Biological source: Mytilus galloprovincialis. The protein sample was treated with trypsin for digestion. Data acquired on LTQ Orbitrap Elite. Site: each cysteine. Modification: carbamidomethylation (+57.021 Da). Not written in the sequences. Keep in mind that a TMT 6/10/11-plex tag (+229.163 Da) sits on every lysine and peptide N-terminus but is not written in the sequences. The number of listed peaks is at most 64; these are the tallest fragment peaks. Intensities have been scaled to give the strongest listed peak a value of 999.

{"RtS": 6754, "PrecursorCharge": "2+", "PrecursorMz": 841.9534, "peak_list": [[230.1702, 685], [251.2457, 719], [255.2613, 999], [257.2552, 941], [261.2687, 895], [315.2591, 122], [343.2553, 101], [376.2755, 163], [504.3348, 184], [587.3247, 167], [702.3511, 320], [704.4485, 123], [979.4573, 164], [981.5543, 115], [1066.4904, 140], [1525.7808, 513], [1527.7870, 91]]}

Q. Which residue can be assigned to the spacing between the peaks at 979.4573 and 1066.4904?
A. The residue mass of serine (S) is 87.0320, which matches the gap of 87.0331.

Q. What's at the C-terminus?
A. It is lysine (K).

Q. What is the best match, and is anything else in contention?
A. {"IEDDYNSLQK": "99%"}

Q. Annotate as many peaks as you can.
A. 230.17 whole tag; 315.26 a1; 343.26 b1; 376.28 y1; 504.33 y2; 587.32 b3; 702.35 b4; 704.45 y4; 979.46 b6; 981.55 y6; 1066.49 b7

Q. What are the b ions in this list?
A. b1, b3, b4, b6 and b7.

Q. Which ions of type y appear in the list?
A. y1, y2, y4 and y6.